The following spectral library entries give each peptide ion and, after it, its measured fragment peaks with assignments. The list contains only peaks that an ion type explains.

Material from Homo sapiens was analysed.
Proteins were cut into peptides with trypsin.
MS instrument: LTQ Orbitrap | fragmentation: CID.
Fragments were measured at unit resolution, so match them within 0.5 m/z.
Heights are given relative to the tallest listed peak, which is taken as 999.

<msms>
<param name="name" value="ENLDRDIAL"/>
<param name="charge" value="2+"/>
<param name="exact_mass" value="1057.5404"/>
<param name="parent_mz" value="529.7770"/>
<mz_array>203.1 244.1 339.1 399.3 413.3 464.4 628.3 684.4 702.3 703.3 725.4 743.3 797.5 815.5 816.4 838.4 839.4 856.3 857.3 909.5 910.4 927.4 928.4</mz_array>
<intensity_array>256 21 20 248 31 397 38 25 183 23 164 73 29 135 38 999 306 532 179 988 322 313 126</intensity_array>
<label>"y2" "b2" "b3-H2O" "y7-H2O++" "y4-H2O" "b8++" "b5" "y6-H2O" "y6" "y6 isotope" "b6-H2O" "b6" "y7-H2O" "y7" "y7 isotope" "b7-H2O" "b7-H2O isotope" "b7" "b7 isotope" "b8-H2O" "b8-H2O isotope" "b8" "b8 isotope"</label>
</msms>
ID confidence: 0.99